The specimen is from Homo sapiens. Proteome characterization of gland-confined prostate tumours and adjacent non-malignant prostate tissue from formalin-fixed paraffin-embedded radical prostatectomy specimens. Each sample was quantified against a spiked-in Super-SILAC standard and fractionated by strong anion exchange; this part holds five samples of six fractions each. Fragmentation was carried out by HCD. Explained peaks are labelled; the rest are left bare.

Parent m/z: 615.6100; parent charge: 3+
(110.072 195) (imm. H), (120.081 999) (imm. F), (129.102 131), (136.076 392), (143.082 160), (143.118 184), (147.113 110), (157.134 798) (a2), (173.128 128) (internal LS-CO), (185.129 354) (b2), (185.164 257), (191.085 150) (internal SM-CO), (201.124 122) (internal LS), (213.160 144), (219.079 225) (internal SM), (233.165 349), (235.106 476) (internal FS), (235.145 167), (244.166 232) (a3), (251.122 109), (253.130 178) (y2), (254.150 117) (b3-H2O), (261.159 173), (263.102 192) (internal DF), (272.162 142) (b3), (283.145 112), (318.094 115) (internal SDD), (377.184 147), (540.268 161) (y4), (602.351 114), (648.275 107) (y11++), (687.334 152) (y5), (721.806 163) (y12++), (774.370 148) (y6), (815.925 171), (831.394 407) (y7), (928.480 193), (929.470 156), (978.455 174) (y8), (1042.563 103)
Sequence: ALSMFSDDFGSFMRPH
Estimated confidence: confident, 99%
Chemical formula: C82H117N21O24S2 | Calculated mass: 1843.8022 Da | Mass error: +3.2 ppm | Intensity explained: 64% | Bond coverage: 10 of 15 | From protein: Heat shock protein beta-7 (HSPB7, Q9UBY9) | Protein's organism: Homo sapiens | Observed mass: 1843.808 Da